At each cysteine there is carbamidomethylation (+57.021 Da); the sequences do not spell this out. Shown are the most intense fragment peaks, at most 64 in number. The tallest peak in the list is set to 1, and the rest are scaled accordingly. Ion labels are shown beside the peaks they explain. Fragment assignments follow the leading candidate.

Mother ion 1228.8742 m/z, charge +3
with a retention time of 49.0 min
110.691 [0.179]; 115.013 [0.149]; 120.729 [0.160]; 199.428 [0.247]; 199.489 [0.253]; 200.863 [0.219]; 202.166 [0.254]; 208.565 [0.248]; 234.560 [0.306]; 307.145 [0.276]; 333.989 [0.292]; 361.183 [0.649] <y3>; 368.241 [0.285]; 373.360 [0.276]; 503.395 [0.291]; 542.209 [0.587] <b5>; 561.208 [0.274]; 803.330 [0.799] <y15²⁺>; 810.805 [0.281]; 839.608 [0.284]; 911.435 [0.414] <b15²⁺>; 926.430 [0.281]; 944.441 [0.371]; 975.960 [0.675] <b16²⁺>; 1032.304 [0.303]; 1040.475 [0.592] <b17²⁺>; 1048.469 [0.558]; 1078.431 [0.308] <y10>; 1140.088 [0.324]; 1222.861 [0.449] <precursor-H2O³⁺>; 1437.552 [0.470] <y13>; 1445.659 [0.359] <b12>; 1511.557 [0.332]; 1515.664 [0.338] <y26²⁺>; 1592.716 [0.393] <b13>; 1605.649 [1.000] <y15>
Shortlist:
* (-17.03)-QDSLDIYNERDLFKTEEPATEEEEESAGDGER | fairly confident
Molecular formula: C153H230N40O66 | Error: +3.7 ppm | Explained intensity: 52% | Cleavages seen: 10 of 31 | Source protein: Striatin-interacting protein 2 (STRIP2, Q9ULQ0) | Measured neutral mass: 3683.601 Da | Stretches of unproven order: Q1-D5, Y7-L12, K14-T15, P18-A19, T20-E22, E23-D29, G30-R32

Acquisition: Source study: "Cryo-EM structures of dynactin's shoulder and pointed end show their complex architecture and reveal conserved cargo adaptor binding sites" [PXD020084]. Source species: Homo sapiens. Recorded for this sample: run type: fraction series; material: purified dynactin complex from brain; treatment: BS3 crosslinking; dose: 1.5 mM BS3; time: 2 hours crosslinking at 4 °C; extract: peptide size exclusion crosslink enrichment; fraction: SEC fraction 9. The proteins underwent trypsin digestion. Instrument for these spectra: Orbitrap Fusion Lumos.